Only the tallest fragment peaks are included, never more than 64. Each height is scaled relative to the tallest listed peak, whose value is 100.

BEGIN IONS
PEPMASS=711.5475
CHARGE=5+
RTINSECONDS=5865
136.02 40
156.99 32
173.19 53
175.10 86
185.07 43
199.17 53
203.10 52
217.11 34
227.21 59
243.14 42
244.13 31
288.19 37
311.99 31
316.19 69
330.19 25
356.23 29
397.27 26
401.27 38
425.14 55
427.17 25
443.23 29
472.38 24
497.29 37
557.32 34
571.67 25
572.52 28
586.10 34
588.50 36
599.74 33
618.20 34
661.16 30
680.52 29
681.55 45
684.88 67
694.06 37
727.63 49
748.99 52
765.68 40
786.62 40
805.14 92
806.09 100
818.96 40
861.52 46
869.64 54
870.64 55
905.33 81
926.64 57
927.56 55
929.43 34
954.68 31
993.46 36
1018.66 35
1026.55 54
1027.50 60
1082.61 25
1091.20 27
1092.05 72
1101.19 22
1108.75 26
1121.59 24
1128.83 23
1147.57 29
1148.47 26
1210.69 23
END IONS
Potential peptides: {"MALIQMGSVEEAIESLIELHNHDMGENHHLR": "confident"}
Modifications: none
Error: +2.8 ppm
Explained intensity: 30%
Residues whose order the peaks leave open: M1-A2, I4-Q5, M6-A12, S15-L16, I17-L19, N21-D23, M24-H28, L30-R31
What each peak is:
175.10  y1 or a2
185.07  b2-H2O
203.10  b2
288.19  y2
316.19  b3
425.14  y3
557.32  b5
618.20  y15+++
680.52  y11++
684.88  y17+++
748.99  y12++
765.68  y19+++
926.64  y15++
993.46  y8
1026.55  y17++
1091.20  y18++
1147.57  y19++

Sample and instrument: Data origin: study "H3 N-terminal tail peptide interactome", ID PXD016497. Species sampled: Xenopus laevis. The sample: material: egg extract; extract: biotinylated H3.3 N-terminal tail peptide pull-down, streptavidin beads. Proteins were subjected to digestion with trypsin. Fragment spectra were generated by HCD and measured on Orbitrap Fusion. Low-resolution MS/MS; allow 0.5 m/z on fragment masses.